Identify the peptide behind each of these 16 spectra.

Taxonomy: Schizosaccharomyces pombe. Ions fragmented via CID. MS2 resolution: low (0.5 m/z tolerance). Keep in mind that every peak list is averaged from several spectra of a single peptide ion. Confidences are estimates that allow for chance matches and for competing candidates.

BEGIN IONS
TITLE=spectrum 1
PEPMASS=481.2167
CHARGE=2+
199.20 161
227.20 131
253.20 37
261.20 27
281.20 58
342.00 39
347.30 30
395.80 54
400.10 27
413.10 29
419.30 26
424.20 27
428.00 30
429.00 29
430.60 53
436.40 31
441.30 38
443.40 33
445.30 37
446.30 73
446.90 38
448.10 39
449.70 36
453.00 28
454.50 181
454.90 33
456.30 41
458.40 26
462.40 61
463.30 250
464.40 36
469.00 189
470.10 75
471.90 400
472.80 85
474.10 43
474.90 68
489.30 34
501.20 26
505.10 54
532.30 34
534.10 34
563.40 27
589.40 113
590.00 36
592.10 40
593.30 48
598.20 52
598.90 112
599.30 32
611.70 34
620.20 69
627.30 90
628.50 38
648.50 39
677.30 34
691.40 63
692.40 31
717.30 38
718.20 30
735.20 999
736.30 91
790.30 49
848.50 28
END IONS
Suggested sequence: LIDDGYHE
Probability correct: 0.99
Modified residues: none | Explained intensity: 41% | Bonds covered: 5 of 7
Annotated peaks: 735.20 -> y6, 471.90 -> parent-18^2+, 199.20 -> a2, 227.20 -> b2, 736.30 -> y6 M+1, 620.20 -> y5, 505.10 -> y4, 448.10 -> y3, 717.30 -> y6-18, 677.30 -> b6

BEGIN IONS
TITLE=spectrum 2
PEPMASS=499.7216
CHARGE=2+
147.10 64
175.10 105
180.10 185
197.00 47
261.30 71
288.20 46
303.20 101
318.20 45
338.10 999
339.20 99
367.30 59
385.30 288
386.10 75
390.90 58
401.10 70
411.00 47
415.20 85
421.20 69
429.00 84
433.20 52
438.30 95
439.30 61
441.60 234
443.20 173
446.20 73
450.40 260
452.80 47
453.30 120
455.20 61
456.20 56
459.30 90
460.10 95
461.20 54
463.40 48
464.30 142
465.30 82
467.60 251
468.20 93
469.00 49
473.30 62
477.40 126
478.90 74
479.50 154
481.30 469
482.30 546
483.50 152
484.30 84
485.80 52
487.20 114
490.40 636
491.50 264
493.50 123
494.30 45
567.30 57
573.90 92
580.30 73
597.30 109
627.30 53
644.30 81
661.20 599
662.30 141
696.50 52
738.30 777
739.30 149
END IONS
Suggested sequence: LM[Oxidation]GNNDYR
Probability correct: 0.99
Modified residues: oxidation on M2 | Explained intensity: 40% | Bonds covered: 7 of 7
Annotated peaks: 338.10 -> y2, 738.30 -> y6, 490.40 -> parent-18^2+, 661.20 -> b6, 443.20 -> y7^2+, 739.30 -> y6 M+1, 662.30 -> b6 M+1, 453.30 -> y3, 175.10 -> y1, 415.20 -> b4-17, 644.30 -> b6-17, 567.30 -> y4, 318.20 -> b3

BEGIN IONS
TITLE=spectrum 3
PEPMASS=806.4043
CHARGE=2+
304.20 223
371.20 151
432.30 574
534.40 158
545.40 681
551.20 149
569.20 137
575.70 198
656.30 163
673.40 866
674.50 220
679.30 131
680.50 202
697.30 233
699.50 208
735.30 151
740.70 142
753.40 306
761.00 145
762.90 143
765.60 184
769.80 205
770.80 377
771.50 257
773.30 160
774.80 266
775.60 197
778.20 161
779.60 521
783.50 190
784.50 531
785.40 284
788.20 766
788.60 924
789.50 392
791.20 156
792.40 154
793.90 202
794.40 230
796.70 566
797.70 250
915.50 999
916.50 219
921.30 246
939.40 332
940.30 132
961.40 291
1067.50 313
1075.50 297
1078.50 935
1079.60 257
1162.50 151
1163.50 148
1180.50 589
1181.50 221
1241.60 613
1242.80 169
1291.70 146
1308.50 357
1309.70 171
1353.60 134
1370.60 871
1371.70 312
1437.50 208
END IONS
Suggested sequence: LQEYYLEQLQER
Probability correct: 0.99
Modified residues: none | Explained intensity: 49% | Bonds covered: 8 of 11
Annotated peaks: 915.50 -> y7, 1078.50 -> y8, 1370.60 -> y10, 673.40 -> y5, 545.40 -> y4, 1241.60 -> y9, 1180.50 -> b9, 432.30 -> y3, 1308.50 -> b10, 939.40 -> b7, 1067.50 -> b8, 1371.70 -> y10 M+1, 1079.60 -> y8 M+1, 697.30 -> b5, 304.20 -> y2, 1181.50 -> b9 M+1, 674.50 -> y5 M+1, 916.50 -> y7 M+1, 1309.70 -> b10 M+1, 656.30 -> y5-17, 1162.50 -> b9-18, 371.20 -> b3, 1291.70 -> b10-17, 1353.60 -> y10-17, 940.30 -> b7 M+1, 679.30 -> b5-18

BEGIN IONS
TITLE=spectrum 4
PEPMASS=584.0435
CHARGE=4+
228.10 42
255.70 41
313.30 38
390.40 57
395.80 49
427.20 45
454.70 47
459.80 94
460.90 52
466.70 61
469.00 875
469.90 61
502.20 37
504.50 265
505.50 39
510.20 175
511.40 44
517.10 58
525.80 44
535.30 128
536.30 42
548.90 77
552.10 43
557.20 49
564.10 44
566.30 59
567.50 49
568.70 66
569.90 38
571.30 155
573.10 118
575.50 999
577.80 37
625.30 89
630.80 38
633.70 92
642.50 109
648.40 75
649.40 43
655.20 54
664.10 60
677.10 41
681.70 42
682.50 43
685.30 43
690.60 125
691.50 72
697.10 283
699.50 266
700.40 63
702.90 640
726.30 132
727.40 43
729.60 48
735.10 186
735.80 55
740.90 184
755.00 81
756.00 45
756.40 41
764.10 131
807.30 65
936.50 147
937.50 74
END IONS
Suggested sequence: LNSEHLLENEFAPITDPTHR
Probability correct: 0.99
Modified residues: none | Explained intensity: 44% | Bonds covered: 9 of 19
Annotated peaks: 469.00 -> b8^2+ or y8^2+, 702.90 -> y18^3+, 699.50 -> y12^2+ or b12^2+, 504.50 -> y9^2+, 740.90 -> y19^3+, 510.20 -> y4, 936.50 -> y8 or b8, 726.30 -> y6, 764.10 -> y13^2+, 642.50 -> y11^2+, 625.30 -> y5, 755.00 -> y13-18^2+, 427.20 -> b4-17, 511.40 -> y4 M+1, 727.40 -> y6 M+1, 228.10 -> b2, 577.80 -> y10^2+

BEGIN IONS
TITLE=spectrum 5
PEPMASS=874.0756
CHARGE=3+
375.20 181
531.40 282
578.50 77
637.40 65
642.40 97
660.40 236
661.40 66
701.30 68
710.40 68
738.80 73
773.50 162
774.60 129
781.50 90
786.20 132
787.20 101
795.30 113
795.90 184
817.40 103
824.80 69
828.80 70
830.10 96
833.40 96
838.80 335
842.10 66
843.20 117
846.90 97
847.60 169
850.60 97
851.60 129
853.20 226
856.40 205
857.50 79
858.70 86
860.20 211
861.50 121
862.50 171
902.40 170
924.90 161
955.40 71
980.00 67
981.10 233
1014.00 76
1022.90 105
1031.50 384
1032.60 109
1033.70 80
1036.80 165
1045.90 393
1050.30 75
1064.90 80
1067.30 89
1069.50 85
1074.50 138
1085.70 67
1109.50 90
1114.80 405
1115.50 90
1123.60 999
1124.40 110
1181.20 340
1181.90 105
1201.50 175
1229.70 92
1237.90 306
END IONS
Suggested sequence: LPDHLDDFDGFM[Oxidation]GLEEIEGVDIK
Probability correct: 0.99
Modified residues: oxidation on M12 | Explained intensity: 54% | Bonds covered: 11 of 22
Annotated peaks: 1123.60 -> b20^2+, 1114.80 -> b20-18^2+, 1045.90 -> b18^2+, 1031.50 -> y9, 1181.20 -> b21^2+, 1237.90 -> b22^2+, 531.40 -> y5, 660.40 -> y6, 981.10 -> b17^2+, 860.20 -> b15^2+, 375.20 -> y3, 1201.50 -> y11, 902.40 -> y8, 773.50 -> y7, 795.30 -> b14^2+, 1032.60 -> y9 M+1, 1022.90 -> y18^2+, 642.40 -> y6-18, 1064.90 -> b19-18^2+, 1014.00 -> y18-18^2+, 1050.30 -> b9-18, 738.80 -> b13^2+, 710.40 -> b12^2+, 701.30 -> b12-18^2+, 661.40 -> y6 M+1

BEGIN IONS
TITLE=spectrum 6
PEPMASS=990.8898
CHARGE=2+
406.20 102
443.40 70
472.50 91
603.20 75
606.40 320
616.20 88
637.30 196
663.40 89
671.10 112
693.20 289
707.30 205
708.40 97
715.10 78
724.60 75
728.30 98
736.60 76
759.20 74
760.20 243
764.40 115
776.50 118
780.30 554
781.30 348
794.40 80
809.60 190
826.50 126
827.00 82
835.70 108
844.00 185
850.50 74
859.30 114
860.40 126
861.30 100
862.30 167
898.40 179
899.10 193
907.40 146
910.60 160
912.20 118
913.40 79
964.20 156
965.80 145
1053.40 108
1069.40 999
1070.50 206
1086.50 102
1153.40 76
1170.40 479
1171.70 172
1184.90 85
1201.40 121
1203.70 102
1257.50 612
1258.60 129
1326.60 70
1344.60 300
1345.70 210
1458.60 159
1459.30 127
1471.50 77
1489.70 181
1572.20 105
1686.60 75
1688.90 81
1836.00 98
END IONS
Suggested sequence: MYNNNSSTSSDSSNSEEK
Probability correct: 0.99
Modified residues: none | Explained intensity: 58% | Bonds covered: 11 of 17
Annotated peaks: 1069.40 -> y10, 1257.50 -> y12, 780.30 -> y7, 1170.40 -> y11, 781.30 -> y7 M+1, 606.40 -> y5, 1344.60 -> y13, 693.20 -> y6, 1345.70 -> y13 M+1, 1070.50 -> y10 M+1, 707.30 -> b6-17, 637.30 -> b5, 844.00 -> y16^2+, 1489.70 -> b14, 1458.60 -> y14, 1258.60 -> y12 M+1, 1201.40 -> b11, 912.20 -> b8, 1086.50 -> b10, 708.40 -> b6-17 M+1, 794.40 -> b7-17, 1471.50 -> b14-18, 1153.40 -> y11-17, 1686.60 -> y16, 1326.60 -> y13-18

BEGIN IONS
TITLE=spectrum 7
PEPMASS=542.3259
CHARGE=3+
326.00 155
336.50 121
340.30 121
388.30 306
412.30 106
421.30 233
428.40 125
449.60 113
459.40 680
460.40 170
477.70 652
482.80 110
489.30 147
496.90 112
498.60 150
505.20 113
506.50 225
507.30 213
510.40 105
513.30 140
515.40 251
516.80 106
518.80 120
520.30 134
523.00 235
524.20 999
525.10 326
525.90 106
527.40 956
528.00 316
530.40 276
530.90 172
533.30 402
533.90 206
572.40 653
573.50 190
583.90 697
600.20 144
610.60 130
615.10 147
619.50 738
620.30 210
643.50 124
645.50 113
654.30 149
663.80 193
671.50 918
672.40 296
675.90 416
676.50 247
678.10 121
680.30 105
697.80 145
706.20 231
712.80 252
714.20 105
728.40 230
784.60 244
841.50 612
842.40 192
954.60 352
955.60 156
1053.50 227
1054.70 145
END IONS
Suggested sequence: LSANDVQLLVLAIQK
Probability correct: 0.99
Modified residues: none | Explained intensity: 53% | Bonds covered: 8 of 14
Annotated peaks: 527.40 -> b10^2+, 671.50 -> y6, 619.50 -> b12^2+, 583.90 -> b11^2+, 459.40 -> y4, 572.40 -> y5, 477.70 -> b9^2+, 841.50 -> b8, 675.90 -> b13^2+, 954.60 -> b9, 388.30 -> y3, 672.40 -> y6 M+1, 784.60 -> y7, 421.30 -> b8^2+, 728.40 -> b7, 842.40 -> b8 M+1, 573.50 -> y5 M+1, 460.40 -> y4 M+1, 955.60 -> b9 M+1, 513.30 -> y9^2+, 610.60 -> b12-18^2+, 449.60 -> y8^2+, 412.30 -> b8-18^2+

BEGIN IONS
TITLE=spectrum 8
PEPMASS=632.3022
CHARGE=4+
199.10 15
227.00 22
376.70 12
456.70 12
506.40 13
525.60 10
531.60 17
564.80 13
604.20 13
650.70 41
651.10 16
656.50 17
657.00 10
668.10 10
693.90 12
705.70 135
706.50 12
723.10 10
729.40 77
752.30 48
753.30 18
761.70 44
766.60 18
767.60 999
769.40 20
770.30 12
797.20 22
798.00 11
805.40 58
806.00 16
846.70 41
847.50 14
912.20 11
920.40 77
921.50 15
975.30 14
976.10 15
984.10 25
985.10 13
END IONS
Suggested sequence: LLDAFQFVEEHGEVC[Carbamidomethyl]PANWHK
Probability correct: 0.99
Modified residues: carbamidomethylation on C15 | Explained intensity: 78% | Bonds covered: 9 of 20
Annotated peaks: 767.60 -> y19^3+, 705.70 -> y17^3+, 920.40 -> y15^2+, 729.40 -> y18^3+, 805.40 -> y20^3+, 752.30 -> y6, 846.70 -> y14^2+, 984.10 -> y16^2+, 797.20 -> y13^2+, 227.00 -> b2, 753.30 -> y6 M+1

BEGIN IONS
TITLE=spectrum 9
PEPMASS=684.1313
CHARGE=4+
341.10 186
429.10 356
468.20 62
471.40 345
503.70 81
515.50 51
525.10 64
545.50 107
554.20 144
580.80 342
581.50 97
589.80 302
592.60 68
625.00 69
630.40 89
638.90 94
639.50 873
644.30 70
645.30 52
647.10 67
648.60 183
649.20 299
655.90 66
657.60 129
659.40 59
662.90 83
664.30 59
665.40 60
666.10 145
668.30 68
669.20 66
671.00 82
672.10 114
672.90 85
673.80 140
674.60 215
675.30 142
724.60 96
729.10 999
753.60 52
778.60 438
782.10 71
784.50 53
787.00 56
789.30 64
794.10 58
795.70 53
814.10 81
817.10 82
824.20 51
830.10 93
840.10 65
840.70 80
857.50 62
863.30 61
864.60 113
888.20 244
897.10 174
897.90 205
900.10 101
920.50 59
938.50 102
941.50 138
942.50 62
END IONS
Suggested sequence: RPLLDQVIATAVPESSDPEAVSIVVK
Probability correct: 0.90
Modified residues: none | Explained intensity: 44% | Bonds covered: 8 of 25
Annotated peaks: 729.10 -> y14^2+, 639.50 -> b12^2+, 778.60 -> y15^2+, 471.40 -> y9^2+, 589.80 -> b11^2+, 888.20 -> b17-18^2+, 897.10 -> b17^2+, 941.50 -> y9, 864.60 -> y17^2+, 545.50 -> y5, 900.10 -> y18^2+, 814.10 -> y16^2+, 644.30 -> y6, 942.50 -> y9 M+1

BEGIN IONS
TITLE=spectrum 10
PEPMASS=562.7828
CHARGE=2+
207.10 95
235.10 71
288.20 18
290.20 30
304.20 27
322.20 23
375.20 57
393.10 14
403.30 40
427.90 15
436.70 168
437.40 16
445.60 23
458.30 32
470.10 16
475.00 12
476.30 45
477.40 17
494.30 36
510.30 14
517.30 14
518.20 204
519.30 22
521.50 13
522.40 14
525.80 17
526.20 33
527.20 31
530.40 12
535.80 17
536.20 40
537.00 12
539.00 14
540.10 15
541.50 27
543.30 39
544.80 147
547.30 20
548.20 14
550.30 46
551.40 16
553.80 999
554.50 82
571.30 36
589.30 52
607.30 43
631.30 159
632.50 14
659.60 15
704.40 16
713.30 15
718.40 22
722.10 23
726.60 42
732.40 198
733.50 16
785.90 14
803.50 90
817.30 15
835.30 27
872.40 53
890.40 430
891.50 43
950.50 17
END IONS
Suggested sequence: SFSATLDLDR
Probability correct: 0.99
Modified residues: none | Explained intensity: 76% | Bonds covered: 7 of 9
Annotated peaks: 553.80 -> parent-18^2+, 890.40 -> y8, 518.20 -> y4, 732.40 -> y6, 436.70 -> y8-18^2+, 631.30 -> y5, 207.10 -> a2, 803.50 -> y7, 554.50 -> parent-17^2+, 235.10 -> b2, 375.20 -> b4-18, 872.40 -> y8-18, 589.30 -> b6-18, 476.30 -> b5-18, 891.50 -> y8 M+1, 607.30 -> b6, 403.30 -> y3, 494.30 -> b5, 290.20 -> y2, 304.20 -> b3-18, 835.30 -> b8, 322.20 -> b3, 477.40 -> b5-18 M+1, 733.50 -> y6 M+1

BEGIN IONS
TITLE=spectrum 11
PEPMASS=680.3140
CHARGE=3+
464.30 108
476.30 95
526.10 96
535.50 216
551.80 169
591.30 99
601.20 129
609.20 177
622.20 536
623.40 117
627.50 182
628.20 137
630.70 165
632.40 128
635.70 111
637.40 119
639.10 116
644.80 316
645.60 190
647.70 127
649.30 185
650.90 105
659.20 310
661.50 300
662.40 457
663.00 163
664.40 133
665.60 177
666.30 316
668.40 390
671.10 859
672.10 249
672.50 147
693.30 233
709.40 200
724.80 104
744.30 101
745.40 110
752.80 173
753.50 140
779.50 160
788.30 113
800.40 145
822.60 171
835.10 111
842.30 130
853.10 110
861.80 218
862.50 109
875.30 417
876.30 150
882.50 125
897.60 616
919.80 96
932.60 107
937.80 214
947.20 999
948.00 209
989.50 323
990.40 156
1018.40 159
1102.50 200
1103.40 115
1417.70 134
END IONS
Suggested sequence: Q[Gln->pyro-Glu]EYKDDINLDEASAM[Oxidation]AVK
Probability correct: 0.99
Modified residues: cyclisation to pyroglutamate on Q1 and oxidation on M15 | Explained intensity: 39% | Bonds covered: 11 of 17
Annotated peaks: 947.20 -> b17^2+, 897.60 -> b16^2+, 622.20 -> y6, 875.30 -> b7, 989.50 -> b8, 693.30 -> y7, 861.80 -> b15^2+, 709.40 -> b12^2+, 1102.50 -> b9, 609.20 -> b10^2+, 752.80 -> b13^2+, 551.80 -> b9^2+, 779.50 -> b14-18^2+, 990.40 -> b8 M+1, 876.30 -> b7 M+1, 1417.70 -> b12, 1103.40 -> b9 M+1, 788.30 -> b14^2+, 464.30 -> y4, 526.10 -> y10^2+

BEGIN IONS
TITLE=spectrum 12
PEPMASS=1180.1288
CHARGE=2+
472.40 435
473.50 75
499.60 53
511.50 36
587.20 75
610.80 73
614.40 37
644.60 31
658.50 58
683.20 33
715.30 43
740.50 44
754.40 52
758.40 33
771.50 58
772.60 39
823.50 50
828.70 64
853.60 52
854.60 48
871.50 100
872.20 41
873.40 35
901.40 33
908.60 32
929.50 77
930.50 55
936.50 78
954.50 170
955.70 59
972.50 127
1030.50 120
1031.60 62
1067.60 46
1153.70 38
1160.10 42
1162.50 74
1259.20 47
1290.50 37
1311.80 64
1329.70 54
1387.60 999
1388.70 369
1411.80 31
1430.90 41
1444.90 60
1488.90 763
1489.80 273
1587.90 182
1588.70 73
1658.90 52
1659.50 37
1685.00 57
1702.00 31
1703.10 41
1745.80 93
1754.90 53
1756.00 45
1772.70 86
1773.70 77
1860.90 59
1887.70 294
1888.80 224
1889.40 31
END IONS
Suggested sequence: LLSGQDSAVTPLFTTGLADPSIR
Probability correct: 0.99
Modified residues: none | Explained intensity: 79% | Bonds covered: 12 of 22
Annotated peaks: 1387.60 -> y13, 1488.90 -> y14, 472.40 -> y4, 1388.70 -> y13 M+1, 1887.70 -> b19, 1489.80 -> y14 M+1, 1888.80 -> b19 M+1, 1587.90 -> y15, 954.50 -> b10-18, 972.50 -> b10, 1030.50 -> y10, 871.50 -> b9, 1745.80 -> y17, 1772.70 -> b18, 1773.70 -> b18 M+1, 929.50 -> y9, 587.20 -> y5, 473.50 -> y4 M+1, 1311.80 -> b13-18, 1031.60 -> y10 M+1, 1860.90 -> y18, 771.50 -> y7, 658.50 -> y6, 1685.00 -> b17-17, 930.50 -> y9 M+1, 1329.70 -> b13, 1754.90 -> b18-18, 1658.90 -> y16, 853.60 -> b9-18, 1430.90 -> b14, 614.40 -> b6, 683.20 -> b7-18, 1702.00 -> b17

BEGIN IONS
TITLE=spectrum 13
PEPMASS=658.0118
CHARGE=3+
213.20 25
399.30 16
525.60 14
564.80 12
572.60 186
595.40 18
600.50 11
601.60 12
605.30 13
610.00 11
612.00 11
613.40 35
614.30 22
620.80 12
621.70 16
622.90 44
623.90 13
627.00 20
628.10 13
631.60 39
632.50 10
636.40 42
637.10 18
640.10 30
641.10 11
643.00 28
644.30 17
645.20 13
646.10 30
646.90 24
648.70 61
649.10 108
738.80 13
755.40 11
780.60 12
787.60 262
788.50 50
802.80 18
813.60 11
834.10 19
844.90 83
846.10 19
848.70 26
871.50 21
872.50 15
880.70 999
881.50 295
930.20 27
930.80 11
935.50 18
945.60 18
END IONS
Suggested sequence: LVADPSVYEM[Oxidation]LHNIQVK
Probability correct: 0.90
Modified residues: oxidation on M10 | Explained intensity: 51% | Bonds covered: 5 of 16
Annotated peaks: 880.70 -> y15^2+, 787.60 -> y13^2+, 844.90 -> y14^2+, 646.10 -> y10^2+, 930.20 -> y16^2+, 213.20 -> b2, 871.50 -> y15-18^2+

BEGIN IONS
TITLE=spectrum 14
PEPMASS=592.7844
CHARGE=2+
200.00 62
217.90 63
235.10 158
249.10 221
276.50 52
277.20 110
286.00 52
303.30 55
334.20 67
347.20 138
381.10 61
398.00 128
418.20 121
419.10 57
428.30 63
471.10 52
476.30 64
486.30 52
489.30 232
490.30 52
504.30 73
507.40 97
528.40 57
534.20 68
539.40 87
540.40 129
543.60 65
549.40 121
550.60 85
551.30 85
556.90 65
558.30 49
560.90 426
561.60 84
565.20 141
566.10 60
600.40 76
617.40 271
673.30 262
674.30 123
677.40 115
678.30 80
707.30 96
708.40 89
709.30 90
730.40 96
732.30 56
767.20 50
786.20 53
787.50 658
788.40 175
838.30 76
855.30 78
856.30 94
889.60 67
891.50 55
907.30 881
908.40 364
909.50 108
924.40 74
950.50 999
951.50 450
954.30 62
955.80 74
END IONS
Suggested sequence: SM[Oxidation]YGIQAAAEK
Probability correct: 0.99
Modified residues: oxidation on M2 | Explained intensity: 40% | Bonds covered: 8 of 10
Annotated peaks: 950.50 -> y9, 787.50 -> y8, 951.50 -> y9 M+1, 617.40 -> y6, 489.30 -> y5, 788.40 -> y8 M+1, 235.10 -> b2, 347.20 -> y3, 418.20 -> y4, 549.40 -> y10^2+, 730.40 -> y7, 600.40 -> y6-17, 838.30 -> b8, 891.50 -> b9-18, 490.30 -> y5 M+1

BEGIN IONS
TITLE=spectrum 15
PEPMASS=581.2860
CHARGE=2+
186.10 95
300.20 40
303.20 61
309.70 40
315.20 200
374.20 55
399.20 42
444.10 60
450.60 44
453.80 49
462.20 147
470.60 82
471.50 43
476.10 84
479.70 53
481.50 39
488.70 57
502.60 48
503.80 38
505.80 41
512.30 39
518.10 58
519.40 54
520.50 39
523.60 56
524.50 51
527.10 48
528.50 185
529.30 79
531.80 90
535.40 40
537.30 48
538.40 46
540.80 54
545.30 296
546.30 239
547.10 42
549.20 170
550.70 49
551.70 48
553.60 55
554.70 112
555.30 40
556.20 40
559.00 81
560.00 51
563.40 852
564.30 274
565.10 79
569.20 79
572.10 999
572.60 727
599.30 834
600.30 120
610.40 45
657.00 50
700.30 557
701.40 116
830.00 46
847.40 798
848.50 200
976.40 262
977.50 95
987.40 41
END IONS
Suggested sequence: NAEFTPQAGAR
Probability correct: 0.99
Modified residues: none | Explained intensity: 64% | Bonds covered: 7 of 10
Annotated peaks: 572.10 -> parent-18^2+, 563.40 -> b5, 599.30 -> y6, 847.40 -> y8, 700.30 -> y7, 545.30 -> b5-18, 564.30 -> b5 M+1, 976.40 -> y9, 315.20 -> b3, 848.50 -> y8 M+1, 462.20 -> b4, 600.30 -> y6 M+1, 701.40 -> y7 M+1, 977.50 -> y9 M+1, 186.10 -> b2, 303.20 -> y3, 444.10 -> b4-18, 488.70 -> y9^2+, 374.20 -> y4, 987.40 -> b10, 300.20 -> y6^2+

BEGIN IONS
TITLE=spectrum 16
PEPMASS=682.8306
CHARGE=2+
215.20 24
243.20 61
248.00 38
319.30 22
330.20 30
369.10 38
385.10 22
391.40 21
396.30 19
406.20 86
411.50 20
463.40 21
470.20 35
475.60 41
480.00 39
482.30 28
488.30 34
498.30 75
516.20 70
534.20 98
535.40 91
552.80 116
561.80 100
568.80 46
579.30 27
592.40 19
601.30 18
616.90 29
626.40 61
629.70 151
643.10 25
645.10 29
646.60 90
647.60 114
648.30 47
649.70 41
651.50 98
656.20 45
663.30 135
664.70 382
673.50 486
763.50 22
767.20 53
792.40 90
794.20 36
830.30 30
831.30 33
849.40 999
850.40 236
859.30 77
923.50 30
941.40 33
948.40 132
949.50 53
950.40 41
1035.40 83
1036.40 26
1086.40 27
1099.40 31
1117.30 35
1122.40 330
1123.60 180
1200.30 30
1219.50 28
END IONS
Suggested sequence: LESSVGEQESATK
Probability correct: 0.99
Modified residues: none | Explained intensity: 64% | Bonds covered: 11 of 12
Annotated peaks: 849.40 -> y8, 673.50 -> parent-18^2+, 1122.40 -> y11, 850.40 -> y8 M+1, 1123.60 -> y11 M+1, 663.30 -> y6, 948.40 -> y9, 552.80 -> y11-18^2+, 561.80 -> y11^2+, 792.40 -> y7, 406.20 -> y4, 1035.40 -> y10, 498.30 -> b5-18, 516.20 -> b5, 243.20 -> b2, 626.40 -> y12^2+, 949.50 -> y9 M+1, 248.00 -> y2, 488.30 -> a5, 831.30 -> y8-18, 941.40 -> b9-18, 1099.40 -> b11-18, 330.20 -> b3, 830.30 -> b8, 1036.40 -> y10 M+1, 215.20 -> a2, 319.30 -> y3